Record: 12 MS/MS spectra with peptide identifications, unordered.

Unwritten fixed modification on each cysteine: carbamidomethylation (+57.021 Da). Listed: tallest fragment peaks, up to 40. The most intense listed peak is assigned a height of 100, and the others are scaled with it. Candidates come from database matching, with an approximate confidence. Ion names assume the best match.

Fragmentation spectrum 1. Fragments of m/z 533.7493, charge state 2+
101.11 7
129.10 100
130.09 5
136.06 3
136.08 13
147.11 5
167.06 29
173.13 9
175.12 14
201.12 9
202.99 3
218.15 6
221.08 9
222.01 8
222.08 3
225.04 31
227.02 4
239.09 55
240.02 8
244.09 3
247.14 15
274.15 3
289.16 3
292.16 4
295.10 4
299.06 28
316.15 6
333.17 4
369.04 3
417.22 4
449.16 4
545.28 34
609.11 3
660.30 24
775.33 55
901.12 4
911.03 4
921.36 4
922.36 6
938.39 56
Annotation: 938.39 [y7+]; 775.33 [y6+]; 545.28 [y4+]; 660.30 [y5+]; 175.12 [y1+]; 136.08 [imm. Y]; 101.11 [a1+]; 417.22 [y3+]; 921.36 [y7-NH3+]; 292.16 [b2+]; 274.15 [b2-H2O+]; 289.16 [y2+]
Best hit: KYDDQQNR
Confidence in the match: 99%
Alternatives: none close
Mods: none; Calculated mass: 1065.4839 Da; Cleavages seen: 7 of 7; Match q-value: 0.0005

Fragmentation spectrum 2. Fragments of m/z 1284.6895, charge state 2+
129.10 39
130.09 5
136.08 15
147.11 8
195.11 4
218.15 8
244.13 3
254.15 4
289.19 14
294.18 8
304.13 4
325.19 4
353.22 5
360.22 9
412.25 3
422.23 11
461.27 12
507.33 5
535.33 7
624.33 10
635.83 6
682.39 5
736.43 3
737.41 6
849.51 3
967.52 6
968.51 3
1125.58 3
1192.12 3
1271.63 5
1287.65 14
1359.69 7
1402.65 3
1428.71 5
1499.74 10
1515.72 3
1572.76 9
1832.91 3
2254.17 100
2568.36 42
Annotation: 2254.17 [y22+]; 2568.36 [parent+]; 129.10 [y1-H2O+]; 136.08 [imm. Y]; 289.19 [y3+]; 422.23 [internal PPVQ]; 1572.76 [y16+]; 360.22 [y4+]; 147.11 [y1+]; 294.18 [internal PPV]; 218.15 [y2+]; 130.09 [y1-NH3+]; 682.39 [internal PPVQLF]; 325.19 [internal PVQ]; 195.11 [internal PP]; 1832.91 [y18+]; 736.43 [b7+]; 849.51 [b8+]; 412.25 [b4+]
Best hit: SVKPPVQLFGLEGTYASALYSAAAK
Confidence in the match: 90%
Alternatives: none close
Mods: none; Calculated mass: 2567.3635 Da; Cleavages seen: 9 of 24; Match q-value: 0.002

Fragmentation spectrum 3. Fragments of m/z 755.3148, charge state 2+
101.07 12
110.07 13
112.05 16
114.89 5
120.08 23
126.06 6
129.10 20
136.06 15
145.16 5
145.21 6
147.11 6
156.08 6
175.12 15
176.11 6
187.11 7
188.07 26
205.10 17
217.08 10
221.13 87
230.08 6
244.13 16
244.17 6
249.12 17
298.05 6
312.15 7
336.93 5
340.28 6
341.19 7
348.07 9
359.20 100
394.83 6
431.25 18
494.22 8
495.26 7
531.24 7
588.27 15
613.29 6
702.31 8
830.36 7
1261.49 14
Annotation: 359.20 [y3+]; 221.13 [a2+]; 120.08 [imm. F]; 249.12 [b2+]; 588.27 [y6+]; 175.12 [y1+]; 1261.49 [y12+]; 101.07 [imm. Q]; 702.31 [y7+]; 830.36 [y8+]; 341.19 [y3-H2O+]; 531.24 [y5+]; 230.08 [internal ND]
Best hit: TFSNDDQNGGDPSR
Confidence in the match: 90%
Alternatives: none close
Mods: none; Calculated mass: 1508.6128 Da; Cleavages seen: 7 of 13; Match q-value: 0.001

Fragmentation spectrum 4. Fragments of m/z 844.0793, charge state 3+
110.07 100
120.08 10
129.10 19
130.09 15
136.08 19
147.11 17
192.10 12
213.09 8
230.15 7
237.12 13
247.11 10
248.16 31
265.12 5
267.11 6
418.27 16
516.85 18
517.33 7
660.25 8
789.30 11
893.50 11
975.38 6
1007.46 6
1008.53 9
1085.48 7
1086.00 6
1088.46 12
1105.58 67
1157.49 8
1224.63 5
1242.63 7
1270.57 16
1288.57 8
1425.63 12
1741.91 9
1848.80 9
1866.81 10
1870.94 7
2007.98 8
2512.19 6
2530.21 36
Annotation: 110.07 [imm. H]; 2530.21 [parent+]; 248.16 [y2+]; 136.08 [imm. Y]; 129.10 [y1-H2O+]; 147.11 [y1+]; 418.27 [y4+]; 130.09 [y1-NH3+]; 237.12 [a2+]; 789.30 [b6+]; 120.08 [imm. F]; 247.11 [b2-H2O+]; 1741.91 [y16+]; 213.09 [internal PD]; 660.25 [b5+]; 230.15 [y2-H2O+]; 1085.48 [b19++]; 1870.94 [y17+]; 267.11 [internal EH]; 975.38 [b7+]; 265.12 [b2+]
Best hit: YTEEHEWVSLHPDGTAFIGITK
Confidence in the match: 90%
Alternatives: none close
Mods: none; Calculated mass: 2529.2176 Da; Cleavages seen: 8 of 21; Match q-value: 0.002

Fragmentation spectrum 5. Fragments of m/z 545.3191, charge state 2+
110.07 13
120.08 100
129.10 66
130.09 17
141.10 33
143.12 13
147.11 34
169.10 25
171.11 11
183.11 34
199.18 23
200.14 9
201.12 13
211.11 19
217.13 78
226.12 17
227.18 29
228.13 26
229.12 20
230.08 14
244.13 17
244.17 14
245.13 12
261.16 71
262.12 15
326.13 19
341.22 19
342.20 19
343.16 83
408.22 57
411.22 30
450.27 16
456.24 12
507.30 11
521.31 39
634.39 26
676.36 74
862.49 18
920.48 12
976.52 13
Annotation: 120.08 [imm. F]; 343.16 [b3+]; 261.16 [y2+]; 129.10 [y1-H2O+]; 408.22 [y3+]; 521.31 [y4+]; 147.11 [y1+]; 227.18 [internal LI]; 228.13 [b2+]; 634.39 [y5+]; 199.18 [internal LI-CO]; 229.12 [internal DL]; 211.11 [b2-NH3+]; 342.20 [internal DLI]; 326.13 [b3-NH3+]; 244.13 [y2-NH3+]; 130.09 [y1-NH3+]; 262.12 [internal FN]; 230.08 [internal ND]; 201.12 [internal DL-CO]; 456.24 [b4+]; 200.14 [a2+]
Best hit: LNDLIIFNK
Confidence in the match: 99%
Alternatives: none close
Mods: none; Calculated mass: 1088.6230 Da; Cleavages seen: 7 of 8; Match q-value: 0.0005

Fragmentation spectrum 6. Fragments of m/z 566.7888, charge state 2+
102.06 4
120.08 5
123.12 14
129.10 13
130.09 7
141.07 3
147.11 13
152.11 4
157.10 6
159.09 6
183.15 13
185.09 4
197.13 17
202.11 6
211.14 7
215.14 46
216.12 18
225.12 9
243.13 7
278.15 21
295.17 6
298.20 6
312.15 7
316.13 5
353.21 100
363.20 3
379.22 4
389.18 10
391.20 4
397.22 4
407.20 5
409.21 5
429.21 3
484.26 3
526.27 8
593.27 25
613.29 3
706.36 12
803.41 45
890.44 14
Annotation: 215.14 [a2+]; 803.41 [y6+]; 593.27 [y4+]; 278.15 [y2+]; 890.44 [y7+]; 183.15 [internal PL-CO]; 129.10 [y1-H2O+]; 147.11 [y1+]; 706.36 [y5+]; 389.18 [y3-H2O+]; 225.12 [b2-H2O+]; 526.27 [internal PLWE]; 312.15 [b3-H2O+]; 211.14 [internal PL]; 243.13 [b2+]; 130.09 [y1-NH3+]; 157.10 [internal SP-CO]; 159.09 [imm. W]; 407.20 [y3+]; 316.13 [internal WE]; 409.21 [b4-H2O+]; 102.06 [a1+]; 185.09 [internal SP]; 397.22 [internal PLW]; 484.26 [internal SPLW]; 429.21 [internal LWE]
Best hit: ELSPLWEMK
Confidence in the match: 99%
Alternatives: none close
Mods: none; Calculated mass: 1131.5634 Da; Cleavages seen: 7 of 8; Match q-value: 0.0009

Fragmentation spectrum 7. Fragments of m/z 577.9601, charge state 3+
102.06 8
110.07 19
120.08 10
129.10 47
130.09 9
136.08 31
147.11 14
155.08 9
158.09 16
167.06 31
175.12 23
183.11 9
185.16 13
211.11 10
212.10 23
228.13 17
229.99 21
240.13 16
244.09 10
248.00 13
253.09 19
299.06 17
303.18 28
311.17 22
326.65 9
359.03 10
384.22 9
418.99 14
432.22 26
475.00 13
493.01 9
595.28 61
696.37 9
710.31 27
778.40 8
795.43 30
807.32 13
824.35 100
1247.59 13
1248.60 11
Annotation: 824.35 [y7+]; 595.28 [y5+]; 136.08 [imm. Y]; 795.43 [b7+]; 303.18 [y3+]; 710.31 [y6+]; 432.22 [y4+]; 212.10 [internal PN]; 175.12 [y1+]; 311.17 [internal PNV]; 228.13 [b2+]; 158.09 [y1-NH3+]; 807.32 [y7-NH3+]; 1247.59 [y11+]; 211.11 [b2-NH3+]; 244.09 [internal NE]; 696.37 [b6+]; 102.06 [imm. E]; 778.40 [b7-NH3+]
Best hit: LNEKPNVINDYEAGR
Confidence in the match: 99%
Alternatives: none close
Mods: none; Calculated mass: 1730.8588 Da; Cleavages seen: 10 of 14; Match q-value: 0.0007

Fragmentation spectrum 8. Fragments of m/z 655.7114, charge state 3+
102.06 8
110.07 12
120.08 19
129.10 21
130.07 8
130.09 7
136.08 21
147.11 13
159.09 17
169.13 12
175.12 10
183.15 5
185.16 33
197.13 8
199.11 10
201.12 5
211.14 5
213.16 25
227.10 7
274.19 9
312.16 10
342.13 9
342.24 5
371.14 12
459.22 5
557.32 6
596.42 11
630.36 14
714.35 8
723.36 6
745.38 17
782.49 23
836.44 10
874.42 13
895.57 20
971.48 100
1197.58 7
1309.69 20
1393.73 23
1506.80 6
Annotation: 971.48 [y8+]; 185.16 [internal LV-CO]; 213.16 [internal LV]; 782.49 [b7+]; 895.57 [b8+]; 159.09 [imm. W]; 745.38 [y6+]; 630.36 [y5+]; 874.42 [y7+]; 169.13 [internal VP-CO]; 596.42 [b6+]; 199.11 [internal PE-CO]; 175.12 [y1+]; 274.19 [y2+]; 342.13 [internal PED]; 102.06 [imm. E]; 197.13 [internal VP]; 227.10 [internal PE]
Best hit: KLGALIWLVPEDINEVR
Confidence in the match: 99%
Alternatives: none close
Mods: none; Calculated mass: 1964.1095 Da; Cleavages seen: 9 of 16; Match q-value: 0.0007

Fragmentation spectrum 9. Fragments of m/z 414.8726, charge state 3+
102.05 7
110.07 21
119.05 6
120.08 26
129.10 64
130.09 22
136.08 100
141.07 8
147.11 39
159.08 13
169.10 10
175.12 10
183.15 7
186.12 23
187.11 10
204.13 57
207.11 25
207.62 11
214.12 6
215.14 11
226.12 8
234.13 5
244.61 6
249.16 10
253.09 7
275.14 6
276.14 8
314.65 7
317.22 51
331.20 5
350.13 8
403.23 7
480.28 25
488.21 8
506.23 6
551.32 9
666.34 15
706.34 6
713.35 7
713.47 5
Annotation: 136.08 [imm. Y]; 129.10 [y1-H2O+]; 204.13 [y2+]; 317.22 [y3+]; 147.11 [y1+]; 480.28 [y4+]; 186.12 [y2-H2O+]; 130.09 [y1-NH3+]; 666.34 [y6+]; 187.11 [y2-NH3+]; 551.32 [y5+]; 276.14 [b2+]; 350.13 [internal DAY]; 488.21 [b4-H2O+]; 102.05 [imm. E]; 244.61 [b4-H2O++]; 506.23 [b4+]
Best hit: M[Oxidation]KETADAYLGK
Confidence in the match: 99%
Alternatives: none close
Mods: oxidation on M1; Calculated mass: 1241.5962 Da; Cleavages seen: 8 of 10; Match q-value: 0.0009

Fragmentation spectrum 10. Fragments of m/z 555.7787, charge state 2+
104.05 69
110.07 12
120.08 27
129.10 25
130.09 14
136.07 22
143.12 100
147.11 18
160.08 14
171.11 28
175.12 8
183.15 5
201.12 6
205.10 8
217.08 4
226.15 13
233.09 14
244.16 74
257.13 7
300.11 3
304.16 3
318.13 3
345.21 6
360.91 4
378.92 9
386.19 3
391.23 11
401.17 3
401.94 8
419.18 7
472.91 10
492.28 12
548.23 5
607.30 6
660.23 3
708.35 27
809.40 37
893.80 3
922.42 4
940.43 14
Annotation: 143.12 [a2+]; 244.16 [y2+]; 104.05 [imm. M]; 809.40 [y7+]; 171.11 [b2+]; 708.35 [y6+]; 120.08 [imm. F]; 129.10 [y1-H2O+]; 147.11 [y1+]; 233.09 [internal MT]; 940.43 [y8+]; 130.09 [y1-NH3+]; 226.15 [y2-H2O+]; 492.28 [y4+]; 391.23 [y3+]; 205.10 [internal MT-CO]; 419.18 [internal TTDT]; 607.30 [y5+]; 217.08 [internal TD]; 922.42 [y8-H2O+]; 304.16 [y5++]; 318.13 [internal TTD]; 300.11 [internal TTD-H2O]
Best hit: GIMTTDTFPK
Confidence in the match: 99%
Alternatives: none close
Mods: none; Calculated mass: 1109.5427 Da; Cleavages seen: 8 of 9; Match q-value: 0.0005

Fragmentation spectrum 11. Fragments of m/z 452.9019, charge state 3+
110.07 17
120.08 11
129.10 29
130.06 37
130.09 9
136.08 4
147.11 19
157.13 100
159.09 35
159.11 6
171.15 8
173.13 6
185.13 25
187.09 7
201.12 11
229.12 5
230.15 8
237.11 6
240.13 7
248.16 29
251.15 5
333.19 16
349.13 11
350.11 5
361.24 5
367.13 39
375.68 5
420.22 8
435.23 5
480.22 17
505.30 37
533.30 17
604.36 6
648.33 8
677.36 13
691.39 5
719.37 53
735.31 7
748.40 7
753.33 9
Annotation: 367.13 [b3+]; 505.30 [y5+]; 159.09 [imm. W]; 248.16 [y2+]; 129.10 [y1-H2O+]; 147.11 [y1+]; 110.07 [imm. H]; 480.22 [b4+]; 349.13 [b3-H2O+]; 130.09 [y1-NH3+]; 753.33 [b6+]; 230.15 [y2-H2O+]; 735.31 [b6-H2O+]; 604.36 [y6+]; 350.11 [b3-NH3+]; 691.39 [y7+]; 361.24 [y3+]
Best hit: DNHIWSVGSITK
Confidence in the match: 99%
Alternatives: none close
Mods: none; Calculated mass: 1355.6834 Da; Cleavages seen: 8 of 11; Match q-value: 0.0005

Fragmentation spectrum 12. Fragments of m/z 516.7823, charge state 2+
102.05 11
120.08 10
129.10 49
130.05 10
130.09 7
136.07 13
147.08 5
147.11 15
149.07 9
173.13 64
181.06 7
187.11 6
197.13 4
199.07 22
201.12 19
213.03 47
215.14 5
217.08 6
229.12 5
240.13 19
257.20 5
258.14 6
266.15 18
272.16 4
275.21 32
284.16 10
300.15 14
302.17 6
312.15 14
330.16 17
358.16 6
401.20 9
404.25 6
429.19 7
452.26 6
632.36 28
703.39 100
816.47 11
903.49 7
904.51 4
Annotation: 703.39 [y6+]; 173.13 [internal SI-CO]; 129.10 [y1-H2O+]; 275.21 [y2+]; 632.36 [y5+]; 199.07 [b2-H2O+]; 201.12 [internal SI]; 240.13 [internal EK-H2O]; 330.16 [b3+]; 147.11 [y1+]; 312.15 [b3-H2O+]; 300.15 [internal IAD]; 102.05 [a1+]; 130.05 [b1+]; 401.20 [b4+]; 130.09 [y1-NH3+]; 429.19 [internal ADLE]; 302.17 [a3+]; 358.16 [internal DLE]; 217.08 [b2+]; 452.26 [y8++]; 258.14 [internal EK]; 404.25 [y3+]; 257.20 [y2-H2O+]; 229.12 [internal DL]; 272.16 [internal SIA]
Best hit: [Acetyl]-SSIADLEKK
Confidence in the match: 99%
Alternatives: none close
Mods: acetylation on the N-terminus; Calculated mass: 1031.5499 Da; Cleavages seen: 7 of 8; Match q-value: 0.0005

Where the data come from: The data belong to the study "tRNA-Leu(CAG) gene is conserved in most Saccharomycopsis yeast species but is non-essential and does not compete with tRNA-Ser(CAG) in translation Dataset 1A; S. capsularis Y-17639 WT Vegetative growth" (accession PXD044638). The sample is from Saccharomycopsis capsularis. Cells scraped from plates, lysed and digested with LysC/trypsin using Preomics iST kit, with or without iST column fractionation; C18 nanoLC (60 or 180 min gradient) on Q Exactive, data-dependent top-12 HCD. Digestion was done with trypsin. The experiment used Q Exactive as its mass spectrometer. The peak lists were processed by MaxQuant, which moves fragments of known charge to their 1+ m/z.